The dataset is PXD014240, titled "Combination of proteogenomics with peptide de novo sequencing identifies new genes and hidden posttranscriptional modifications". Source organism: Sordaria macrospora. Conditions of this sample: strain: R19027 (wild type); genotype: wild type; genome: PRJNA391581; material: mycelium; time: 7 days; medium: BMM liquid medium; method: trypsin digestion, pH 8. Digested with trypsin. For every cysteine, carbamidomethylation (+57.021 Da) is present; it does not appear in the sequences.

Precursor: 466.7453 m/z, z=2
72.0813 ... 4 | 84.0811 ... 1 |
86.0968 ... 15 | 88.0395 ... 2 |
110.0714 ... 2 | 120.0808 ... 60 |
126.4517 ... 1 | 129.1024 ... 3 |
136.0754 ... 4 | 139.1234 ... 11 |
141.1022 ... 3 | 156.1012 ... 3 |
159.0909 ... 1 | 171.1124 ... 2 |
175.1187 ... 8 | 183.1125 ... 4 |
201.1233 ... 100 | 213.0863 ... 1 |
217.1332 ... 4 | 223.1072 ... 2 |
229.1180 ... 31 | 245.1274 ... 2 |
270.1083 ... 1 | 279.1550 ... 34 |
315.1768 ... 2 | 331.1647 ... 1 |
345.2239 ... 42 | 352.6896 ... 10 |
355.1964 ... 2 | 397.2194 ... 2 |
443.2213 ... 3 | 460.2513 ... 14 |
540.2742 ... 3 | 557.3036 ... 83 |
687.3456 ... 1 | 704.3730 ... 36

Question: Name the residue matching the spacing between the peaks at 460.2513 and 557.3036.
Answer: A difference of 97.0523 is observed; it matches proline (P), residue mass 97.0528.

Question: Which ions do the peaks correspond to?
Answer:
175.1187 → y1 +R
345.2239 → y3 +GI
460.2513 → y4 +D
557.3036 → y5 +P
279.1550 → y5(2+)
704.3730 → y6 +F
352.6896 → y6(2+)
229.1180 → b2 +DI
443.2213 → y4-NH3
540.2742 → y5-NH3
687.3456 → y6-NH3
88.0395 → a1
201.1233 → a2
171.1124 → int. GI
213.0863 → int. PD
217.1332 → int. FP-CO
245.1274 → int. FP
270.1083 → int. PDG
86.0968 → immonium L/I
120.0808 → immonium F

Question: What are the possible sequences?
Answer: DIFPDGIR [almost certain]

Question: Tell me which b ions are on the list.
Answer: b2.

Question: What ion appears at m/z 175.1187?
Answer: The identity of the m/z 175.1187 peak is y1: the last residue (R), charge 1+.

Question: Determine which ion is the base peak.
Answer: Ion: a2. m/z: 201.1233. Corresponds to the first 2 residues (DI), charge 1+, minus CO.